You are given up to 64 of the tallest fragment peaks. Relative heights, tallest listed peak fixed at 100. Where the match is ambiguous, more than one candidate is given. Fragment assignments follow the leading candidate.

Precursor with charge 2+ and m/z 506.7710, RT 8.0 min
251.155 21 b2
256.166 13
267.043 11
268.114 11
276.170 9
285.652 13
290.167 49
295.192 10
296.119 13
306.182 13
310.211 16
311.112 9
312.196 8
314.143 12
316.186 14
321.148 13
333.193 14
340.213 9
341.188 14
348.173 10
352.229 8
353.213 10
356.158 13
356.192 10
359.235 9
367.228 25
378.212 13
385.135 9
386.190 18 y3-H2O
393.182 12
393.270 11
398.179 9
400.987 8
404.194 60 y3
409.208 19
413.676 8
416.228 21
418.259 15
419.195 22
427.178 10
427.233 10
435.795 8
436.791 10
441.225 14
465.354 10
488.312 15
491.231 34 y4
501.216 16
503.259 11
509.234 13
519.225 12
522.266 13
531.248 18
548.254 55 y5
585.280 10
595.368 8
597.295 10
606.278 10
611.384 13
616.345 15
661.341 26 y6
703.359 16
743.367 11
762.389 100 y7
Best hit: HITLGSC[Carbamidomethyl]PK
Certainty: 0.98
Also possible: none
Modified residues: carbamidomethylation on C7; Theoretical neutral mass: 1011.5172 Da; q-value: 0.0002

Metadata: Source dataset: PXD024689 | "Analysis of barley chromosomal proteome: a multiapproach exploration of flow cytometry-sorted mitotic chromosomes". Sample species: Hordeum vulgare. Recorded for this sample: strain: Morex. Protein cleavage by trypsin. Acquisition was done on maXis.